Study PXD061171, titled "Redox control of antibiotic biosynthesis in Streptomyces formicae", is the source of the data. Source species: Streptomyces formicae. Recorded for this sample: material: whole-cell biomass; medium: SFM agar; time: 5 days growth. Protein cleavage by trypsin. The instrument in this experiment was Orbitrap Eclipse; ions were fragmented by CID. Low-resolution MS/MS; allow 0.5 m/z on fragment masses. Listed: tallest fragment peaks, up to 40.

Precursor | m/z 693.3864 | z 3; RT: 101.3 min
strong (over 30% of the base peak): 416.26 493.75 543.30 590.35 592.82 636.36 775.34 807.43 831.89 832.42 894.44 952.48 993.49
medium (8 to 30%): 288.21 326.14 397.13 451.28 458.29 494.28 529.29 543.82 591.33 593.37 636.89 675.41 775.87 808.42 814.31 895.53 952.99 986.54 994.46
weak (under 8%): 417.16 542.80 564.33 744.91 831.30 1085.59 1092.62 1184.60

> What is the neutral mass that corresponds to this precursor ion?
2077.137 Da [(m/z − 1.00728) × 3].

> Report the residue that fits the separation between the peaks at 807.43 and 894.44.
The gap is 87.01, which matches serine (S), residue mass 87.03.

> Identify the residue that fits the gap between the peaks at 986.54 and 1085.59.
Here the gap is 99.05, a match for valine (V) with its residue mass of 99.07.

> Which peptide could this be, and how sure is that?
(+304.21)-DAVPIDAVVSDYLQLR (confidence 99%)

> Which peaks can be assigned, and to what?
288.21 -> y(2), 416.26 -> y(3), 417.16 -> y(3) M+1, 458.29 -> b(6)²⁺, 493.75 -> b(7)²⁺, 529.29 -> y(4), 543.30 -> b(8)²⁺, 590.35 -> b(3), 591.33 -> b(3) M+1, 592.82 -> b(9)²⁺, 636.36 -> b(10)²⁺, 675.41 -> y(5)-NH3, 744.91 -> y(13)²⁺, 775.34 -> b(12)²⁺, 807.43 -> y(6), 808.42 -> y(6) M+1, 831.89 -> b(13)²⁺, 894.44 -> y(7), 895.53 -> y(7) M+1, 952.48 -> b(15)²⁺, 986.54 -> b(7), 993.49 -> y(8), 994.46 -> y(8) M+1, 1085.59 -> b(8), 1092.62 -> y(9), 1184.60 -> b(9)

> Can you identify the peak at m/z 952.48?
The ion b(15)²⁺ gives the peak at m/z 952.48; it corresponds to the first 15 residues (DAVPIDAVVSDYLQL), charge 2+.